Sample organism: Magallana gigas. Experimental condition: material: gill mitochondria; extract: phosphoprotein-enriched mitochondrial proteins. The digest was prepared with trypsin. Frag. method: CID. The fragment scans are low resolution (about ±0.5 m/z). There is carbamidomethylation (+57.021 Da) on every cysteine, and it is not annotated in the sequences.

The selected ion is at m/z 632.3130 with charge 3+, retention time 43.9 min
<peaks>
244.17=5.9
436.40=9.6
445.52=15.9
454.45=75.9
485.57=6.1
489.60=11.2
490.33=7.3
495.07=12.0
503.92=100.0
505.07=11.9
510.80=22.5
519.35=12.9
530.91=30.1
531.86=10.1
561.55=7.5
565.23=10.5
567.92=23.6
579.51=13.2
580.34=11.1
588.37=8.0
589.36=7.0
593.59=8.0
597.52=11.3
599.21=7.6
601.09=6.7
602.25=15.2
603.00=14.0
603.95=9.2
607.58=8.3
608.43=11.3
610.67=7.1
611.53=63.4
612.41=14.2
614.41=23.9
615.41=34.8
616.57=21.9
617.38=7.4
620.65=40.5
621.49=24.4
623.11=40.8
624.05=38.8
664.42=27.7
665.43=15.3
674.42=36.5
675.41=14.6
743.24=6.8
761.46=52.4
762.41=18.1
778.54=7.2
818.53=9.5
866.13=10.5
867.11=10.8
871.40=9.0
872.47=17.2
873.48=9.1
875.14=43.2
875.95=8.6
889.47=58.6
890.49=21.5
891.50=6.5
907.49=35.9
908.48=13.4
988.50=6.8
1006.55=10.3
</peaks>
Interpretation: HVEQAVNEVQSGNDQLK
ID confidence: 0.99
PTMs: none; Theoretical neutral mass: 1893.9181 Da; Error: -0.5 ppm; Intensity explained: 56%; Backbone bonds with an ion: 9 of 16; Neutral mass: 1893.917 Da; Order taken from the database: H1-A5, G12-Q15
Ions assigned:
| m/z | ion |
|---|---|
| 436.40 | y8-H2O++ |
| 445.52 | y8++ or b8-H2O++ |
| 454.45 | b8++ |
| 495.07 | y9++ or b9-H2O++ |
| 503.92 | b9++ |
| 565.23 | b5 |
| 567.92 | b10++ |
| 611.53 | b11++ |
| 664.42 | b6 |
| 665.43 | b6 iso1 |
| 674.42 | y6 |
| 675.41 | y6 iso1 |
| 761.46 | y7 |
| 762.41 | y7 iso1 |
| 778.54 | b7 |
| 818.53 | b15++ |
| 866.13 | b16-H2O++ |
| 872.47 | y8-NH3 |
| 873.48 | y8-NH3 iso1 |
| 875.14 | b16++ |
| 889.47 | y8 |
| 890.49 | y8 iso1 |
| 907.49 | b8 |
| 908.48 | b8 iso1 |
| 1006.55 | b9 |